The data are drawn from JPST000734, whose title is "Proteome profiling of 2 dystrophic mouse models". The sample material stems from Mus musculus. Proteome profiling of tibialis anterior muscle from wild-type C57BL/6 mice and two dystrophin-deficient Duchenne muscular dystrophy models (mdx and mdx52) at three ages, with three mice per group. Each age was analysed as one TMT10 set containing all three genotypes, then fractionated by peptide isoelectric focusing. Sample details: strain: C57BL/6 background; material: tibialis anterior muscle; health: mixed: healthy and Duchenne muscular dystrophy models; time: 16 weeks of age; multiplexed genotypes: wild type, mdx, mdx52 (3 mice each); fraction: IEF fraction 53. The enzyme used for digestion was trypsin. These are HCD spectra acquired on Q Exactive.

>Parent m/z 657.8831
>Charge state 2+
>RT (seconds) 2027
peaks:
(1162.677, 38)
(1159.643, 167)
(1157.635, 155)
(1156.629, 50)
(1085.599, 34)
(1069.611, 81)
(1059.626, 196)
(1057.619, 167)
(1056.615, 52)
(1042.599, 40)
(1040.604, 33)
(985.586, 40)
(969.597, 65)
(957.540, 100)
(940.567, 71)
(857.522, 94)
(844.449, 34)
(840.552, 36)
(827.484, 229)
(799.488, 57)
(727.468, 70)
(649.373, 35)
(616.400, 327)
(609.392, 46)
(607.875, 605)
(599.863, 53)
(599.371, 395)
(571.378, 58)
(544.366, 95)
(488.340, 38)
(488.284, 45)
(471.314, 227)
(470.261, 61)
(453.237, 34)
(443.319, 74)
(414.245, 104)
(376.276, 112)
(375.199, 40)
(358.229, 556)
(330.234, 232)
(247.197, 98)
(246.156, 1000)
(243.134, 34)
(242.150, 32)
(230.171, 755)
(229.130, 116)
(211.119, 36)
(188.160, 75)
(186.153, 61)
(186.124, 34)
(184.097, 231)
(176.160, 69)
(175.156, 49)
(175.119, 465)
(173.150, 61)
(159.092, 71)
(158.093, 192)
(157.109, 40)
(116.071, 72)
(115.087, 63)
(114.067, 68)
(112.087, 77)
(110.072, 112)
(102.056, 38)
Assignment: [TMT6plex]-QIQK[Succinyl]LEAR, probability 45%; or [TMT6plex]-QLQK[Succinyl]LEAR, probability 45%
Neutral mass: 1313.752 Da
Fragment ions (best match): 102.056 (imm E) | 112.087 (imm R-NH3) | 157.109 (y1-H2O) | 158.093 (y1-NH3) | 175.119 (y1) | 229.130 (y2-NH3) | 230.171 (intact tag) | 242.150 (internal IQ) | 243.134 (internal LE) | 246.156 (y2) | 330.234 (a1) | 358.229 (b1) | 375.199 (y3) | 414.245 (b4++) | 443.319 (a2) | 470.261 (internal IQK[Succinyl]) | 471.314 (b2) | 488.284 (y4) | 571.378 (a3) | 599.371 (b3) | 649.373 (precursor-NH3++) | 799.488 (a4) | 827.484 (b4) | 844.449 (y6) | 940.567 (b5) | 957.540 (y7) | 1069.611 (b6)